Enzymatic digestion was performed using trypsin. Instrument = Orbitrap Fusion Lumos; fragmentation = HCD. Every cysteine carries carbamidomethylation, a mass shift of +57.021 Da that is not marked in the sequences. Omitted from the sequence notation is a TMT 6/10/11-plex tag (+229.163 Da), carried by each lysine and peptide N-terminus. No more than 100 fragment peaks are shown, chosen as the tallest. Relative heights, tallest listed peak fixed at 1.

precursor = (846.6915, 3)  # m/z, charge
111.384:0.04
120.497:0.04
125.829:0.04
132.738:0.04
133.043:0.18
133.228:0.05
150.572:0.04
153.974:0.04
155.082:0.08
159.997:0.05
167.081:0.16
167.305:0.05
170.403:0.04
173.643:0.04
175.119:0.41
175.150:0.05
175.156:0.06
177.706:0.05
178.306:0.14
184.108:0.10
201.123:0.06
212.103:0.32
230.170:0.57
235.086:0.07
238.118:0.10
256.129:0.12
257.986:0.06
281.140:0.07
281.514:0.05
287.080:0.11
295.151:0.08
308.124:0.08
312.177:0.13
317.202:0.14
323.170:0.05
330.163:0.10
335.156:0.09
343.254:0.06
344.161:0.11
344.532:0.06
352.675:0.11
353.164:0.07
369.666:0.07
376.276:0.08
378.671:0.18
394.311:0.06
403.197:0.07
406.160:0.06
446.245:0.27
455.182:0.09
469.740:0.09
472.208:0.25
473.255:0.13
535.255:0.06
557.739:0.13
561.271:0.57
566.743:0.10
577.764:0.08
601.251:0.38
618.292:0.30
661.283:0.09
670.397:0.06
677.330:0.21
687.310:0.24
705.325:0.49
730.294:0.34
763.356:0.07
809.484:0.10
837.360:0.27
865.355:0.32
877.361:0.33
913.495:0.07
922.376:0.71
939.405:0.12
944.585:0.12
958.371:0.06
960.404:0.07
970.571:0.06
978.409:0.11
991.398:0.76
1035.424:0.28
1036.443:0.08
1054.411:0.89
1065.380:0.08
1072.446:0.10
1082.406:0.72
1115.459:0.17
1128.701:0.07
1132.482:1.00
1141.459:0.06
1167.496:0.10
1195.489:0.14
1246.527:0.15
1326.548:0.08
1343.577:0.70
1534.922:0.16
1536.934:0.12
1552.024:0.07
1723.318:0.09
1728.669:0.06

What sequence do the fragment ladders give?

Since the precursor at m/z 846.6915 has charge 3+, its neutral mass is 2537.053 Da.

y fragments, read from the C-terminus, starting with one water and one proton (19.018):
y1 175.119: +156.101 = R
y2 312.177: +137.058 = H
y3 472.208: +160.031 = C(+57.02)
y4 601.251: +129.043 = E
y5 730.294: +129.043 = E
y6 877.361: +147.067 = F
y7 978.409: +101.048 = T
y8 1035.424: +57.015 = G
y9 1132.482: +97.058 = P
y10 1246.527: +114.045 = N
y11 1343.577: +97.050 = P
Subtract the last y ion from the whole peptide (MH+): 1194.48 = residues left unassigned

Series: b; read from: N-terminus; start: a proton (1.007):
b1 317.202: +316.195 = S with the terminal +229.16
b2 446.245: +129.043 = E
b3 561.271: +115.026 = D
b4 618.292: +57.021 = G
b5 705.325: +87.033 = S
b6 865.355: +160.030 = C(+57.02)
b7 922.376: +57.021 = G
b8 1082.406: +160.030 = C(+57.02)
b9 1195.489: +113.083 = L/I

SEDGSCGCLPNPGTFEECHR, calculated mass 2537.057 Da, is the peptide that was matched. The masses do not tell L from I, so that choice is not read from the ladders.

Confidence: 99%
Identified fragments:
175.119	y1
312.177	y2
472.208	y3
601.251	y4
730.294	y5
877.361	y6
978.409	y7
1035.424	y8
1132.482	y9
566.743	y9^2
1246.527	y10
1343.577	y11
837.360	y14^2
317.202	b1
446.245	b2
561.271	b3
618.292	b4
705.325	b5
865.355	b6
922.376	b7
1082.406	b8
1195.489	b9
295.151	y2-17
455.182	y3-17
960.404	y7-18
1115.459	y9-17
557.739	y9-18^2
1326.548	y11-17
687.310	b5-18
677.330	a5
1054.411	a8
1167.496	a9
155.082	int PG
184.108	int PN-28
212.103	int PN
238.118	int PGT-18
256.129	int PGT
403.197	int PGTF
406.160	int FEE
661.283	int PGTFEE
133.043	C(cam) immonium
230.170	whole tag